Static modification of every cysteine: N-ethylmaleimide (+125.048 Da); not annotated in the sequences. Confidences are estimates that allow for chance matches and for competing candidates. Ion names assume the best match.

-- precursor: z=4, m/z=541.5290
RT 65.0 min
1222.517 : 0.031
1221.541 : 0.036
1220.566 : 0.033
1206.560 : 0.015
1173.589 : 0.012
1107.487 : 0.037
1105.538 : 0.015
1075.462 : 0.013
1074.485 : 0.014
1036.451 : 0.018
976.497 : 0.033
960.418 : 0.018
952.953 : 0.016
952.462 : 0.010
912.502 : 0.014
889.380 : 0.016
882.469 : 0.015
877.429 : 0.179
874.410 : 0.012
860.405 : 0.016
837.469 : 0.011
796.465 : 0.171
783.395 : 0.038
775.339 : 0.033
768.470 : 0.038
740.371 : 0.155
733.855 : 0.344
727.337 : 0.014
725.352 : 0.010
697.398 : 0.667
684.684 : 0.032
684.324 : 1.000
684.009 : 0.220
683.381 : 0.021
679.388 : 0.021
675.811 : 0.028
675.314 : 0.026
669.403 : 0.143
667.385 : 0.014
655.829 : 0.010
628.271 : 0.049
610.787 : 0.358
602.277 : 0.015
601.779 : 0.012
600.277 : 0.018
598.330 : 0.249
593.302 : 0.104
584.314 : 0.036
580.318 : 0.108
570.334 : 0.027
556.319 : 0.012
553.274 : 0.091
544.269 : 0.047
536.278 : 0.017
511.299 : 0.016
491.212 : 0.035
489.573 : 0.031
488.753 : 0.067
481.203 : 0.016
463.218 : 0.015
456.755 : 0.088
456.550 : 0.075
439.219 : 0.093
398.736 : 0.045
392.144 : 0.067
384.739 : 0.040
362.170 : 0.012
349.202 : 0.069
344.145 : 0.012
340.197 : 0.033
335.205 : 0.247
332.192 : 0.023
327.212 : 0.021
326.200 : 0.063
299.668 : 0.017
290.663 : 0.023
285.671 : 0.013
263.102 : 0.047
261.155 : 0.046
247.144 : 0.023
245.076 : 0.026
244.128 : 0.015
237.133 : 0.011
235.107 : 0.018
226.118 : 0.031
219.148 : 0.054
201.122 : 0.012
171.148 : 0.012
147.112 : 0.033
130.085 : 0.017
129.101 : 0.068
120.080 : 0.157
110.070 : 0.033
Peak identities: y1+ at 147.112; y2+ at 261.155; y3+ at 332.192; y5+ at 536.278; y6+ at 593.302; y7+ at 740.371; y8+ at 877.429; y8++ at 439.219; y9+ at 976.497; y9++ at 488.753; y10+ at 1105.538; y10++ at 553.274; y11+ at 1220.566; y11++ at 610.787; y12++ at 684.324; y12+++ at 456.550; y13++ at 733.855; y13+++ at 489.573; y14++ at 783.395; y19+++ at 684.009; b3+ at 327.212; b5+ at 511.299; b6+ at 598.330; b6++ at 299.668; b7+ at 697.398; b7++ at 349.202; b8+ at 796.465; b8++ at 398.736; y1-H2O+ at 129.101; y1-NH3+ at 130.085; y2-NH3+ at 244.128; y8-NH3+ at 860.405; y10-H2O++ at 544.269; y11-H2O++ at 601.779; y11-NH3++ at 602.277; y12-H2O++ at 675.314; y12-NH3++ at 675.811; b6-H2O+ at 580.318; b6-H2O++ at 290.663; b7-H2O+ at 679.388; b7-H2O++ at 340.197; a6+ at 570.334; a7+ at 669.403; a8+ at 768.470; int. VF-CO at 219.148; int. FD-CO at 235.107; int. VH at 237.133; int. DE at 245.076; int. VF at 247.144; int. FD at 263.102; int. DEV at 344.145; int. VFD at 362.170; int. FDE at 392.144; int. DEVH at 481.203; int. VFDE at 491.212; immonium H at 110.070; immonium F at 120.080
Sequences that fit: {"IGRPSSVVFDEVHFGGFANK": "99%"}
Precursor mass error: -1.8 ppm | Share of listed intensity explained: 83% | Order taken from the database: G2-R3, P4-S5, G16-F17

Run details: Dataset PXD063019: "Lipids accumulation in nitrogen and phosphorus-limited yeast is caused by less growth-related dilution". Species in the dataset: Yarrowia lipolytica and Rhodotorula toruloides. The digesting enzyme was trypsin. The spectra were recorded with HCD fragmentation.